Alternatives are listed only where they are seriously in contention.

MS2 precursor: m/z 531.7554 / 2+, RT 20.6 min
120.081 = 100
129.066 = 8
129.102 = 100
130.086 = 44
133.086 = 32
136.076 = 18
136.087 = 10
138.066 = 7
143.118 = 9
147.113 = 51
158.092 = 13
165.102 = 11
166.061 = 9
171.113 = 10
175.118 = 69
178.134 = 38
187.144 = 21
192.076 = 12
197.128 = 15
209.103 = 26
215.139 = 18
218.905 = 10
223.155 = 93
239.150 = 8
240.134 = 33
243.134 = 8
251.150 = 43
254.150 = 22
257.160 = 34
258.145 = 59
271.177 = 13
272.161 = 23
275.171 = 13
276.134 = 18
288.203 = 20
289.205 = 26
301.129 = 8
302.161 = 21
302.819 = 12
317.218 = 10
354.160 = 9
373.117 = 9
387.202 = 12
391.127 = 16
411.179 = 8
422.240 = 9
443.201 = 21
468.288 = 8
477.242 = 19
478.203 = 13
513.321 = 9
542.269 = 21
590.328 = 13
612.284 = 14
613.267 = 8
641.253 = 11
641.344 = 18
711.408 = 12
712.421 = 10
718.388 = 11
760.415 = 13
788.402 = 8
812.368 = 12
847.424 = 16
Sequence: HIC[Carbamidomethyl]TEFQK [99%]
Share of listed intensity explained: 42%; Backbone bonds with an ion: 5 of 7; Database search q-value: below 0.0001; Protein's organism: Proteus mirabilis
What each peak is: {"Imm-F": 120.081, "y1-H2O": 129.102, "y1-NH3": 130.086, "y1": 147.113, "a2": 223.155, "b2": 251.150, "y2-H2O": 257.160, "y2-NH3": 258.145, "y2": 275.171, "int(C[Carbamidomethyl]TE-H2O)": 373.117, "int(C[Carbamidomethyl]TE)": 391.127, "b3": 411.179, "y3": 422.240, "y6": 812.368}

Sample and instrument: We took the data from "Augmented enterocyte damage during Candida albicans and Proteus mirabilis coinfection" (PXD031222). Species listed for the study: Candida albicans and Proteus mirabilis HI4320. Pellets were bead-beaten in SDS lysis buffer; supernatants were concentrated on C4 SPE. Proteins were reduced, alkylated, acetone-precipitated and digested with trypsin/LysC. Nano-LC on a 50 cm C18 column, positive ESI, Q Exactive HF data-dependent Top15 HCD, label-free. Sample details: strain: HI4320; medium: KBM cell culture medium; treatment: none (unconditioned medium); time: 5 h. The digestion used trypsin. Spectrometer: Q Exactive HF.